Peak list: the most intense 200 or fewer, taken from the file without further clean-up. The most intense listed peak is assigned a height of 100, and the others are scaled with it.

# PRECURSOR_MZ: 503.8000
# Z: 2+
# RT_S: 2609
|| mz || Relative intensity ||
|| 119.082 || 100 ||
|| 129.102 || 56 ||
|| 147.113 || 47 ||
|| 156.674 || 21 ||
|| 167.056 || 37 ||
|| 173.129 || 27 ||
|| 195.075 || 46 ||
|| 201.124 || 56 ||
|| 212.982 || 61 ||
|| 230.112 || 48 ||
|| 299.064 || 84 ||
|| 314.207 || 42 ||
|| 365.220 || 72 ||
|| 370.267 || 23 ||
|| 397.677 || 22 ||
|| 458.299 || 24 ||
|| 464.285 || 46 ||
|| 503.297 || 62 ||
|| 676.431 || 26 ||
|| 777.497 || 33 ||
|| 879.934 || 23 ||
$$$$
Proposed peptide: TQTVLVFAK - 99%
Explained intensity: 45%
Bonds covered: 5 of 8
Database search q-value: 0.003
Taxon: Enterococcus faecalis
Precursor neutral mass: 1005.585 Da
Labelled peaks: y3 (365.220) | y2-NH3 (201.124) | y1-H2O (129.102) | b2 (230.112) | y1 (147.113) | y4 (464.285) | int TVL (314.207) | y7 (777.497) | y6 (676.431)

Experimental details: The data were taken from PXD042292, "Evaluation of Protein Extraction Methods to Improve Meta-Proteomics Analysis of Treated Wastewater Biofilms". The digest was prepared with trypsin. The data come from Q Exactive HF.